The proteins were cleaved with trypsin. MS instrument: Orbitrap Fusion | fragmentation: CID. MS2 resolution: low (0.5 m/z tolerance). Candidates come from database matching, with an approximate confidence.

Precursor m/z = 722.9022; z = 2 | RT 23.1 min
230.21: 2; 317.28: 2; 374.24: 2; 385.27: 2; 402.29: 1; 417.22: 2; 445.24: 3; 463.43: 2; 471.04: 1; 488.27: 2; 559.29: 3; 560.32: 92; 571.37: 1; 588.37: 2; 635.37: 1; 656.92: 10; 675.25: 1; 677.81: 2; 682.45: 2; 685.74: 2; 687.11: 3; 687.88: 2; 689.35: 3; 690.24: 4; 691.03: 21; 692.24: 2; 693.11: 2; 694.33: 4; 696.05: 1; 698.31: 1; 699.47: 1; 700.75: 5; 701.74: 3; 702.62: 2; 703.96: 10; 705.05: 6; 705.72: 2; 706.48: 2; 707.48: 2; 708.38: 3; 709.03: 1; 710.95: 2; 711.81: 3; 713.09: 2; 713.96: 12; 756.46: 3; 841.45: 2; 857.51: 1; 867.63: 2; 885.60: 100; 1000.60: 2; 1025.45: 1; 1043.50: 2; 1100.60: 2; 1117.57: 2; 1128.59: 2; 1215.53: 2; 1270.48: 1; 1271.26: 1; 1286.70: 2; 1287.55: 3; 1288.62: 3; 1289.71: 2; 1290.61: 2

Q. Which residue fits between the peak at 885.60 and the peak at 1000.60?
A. Between the peaks lies a gap of 115.00, matching aspartate (D), for which the residue mass is 115.03.

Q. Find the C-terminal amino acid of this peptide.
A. Arginine, written R.

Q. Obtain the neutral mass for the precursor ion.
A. Neutral mass: 1443.790 Da; formula: (m/z − 1.00728) × 2.

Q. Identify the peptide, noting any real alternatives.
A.
* (+229.16)-SGADPVTSVGK(+42.01)R (almost certain)

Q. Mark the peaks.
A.
- y3+, 402.29
- a3+, 417.22
- b3+, 445.24
- b4+, 560.32
- y6+, 689.35
- precursor-H2O++, 713.96
- b6+, 756.46
- b7+, 857.51
- y8-H2O+, 867.63
- y8+, 885.60
- y9+, 1000.60
- y11+, 1128.59

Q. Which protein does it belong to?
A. Transcription factor IIIB 90 kDa subunit (BRF1, Q92994), residues 580 to 591.

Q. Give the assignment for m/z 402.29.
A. m/z 402.29 is identified as y3+, representing the last 3 residues (GKR), charge 1+.

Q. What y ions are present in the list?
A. y3, y6, y8, y9 and y11.

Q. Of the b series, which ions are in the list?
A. b3, b4, b6 and b7.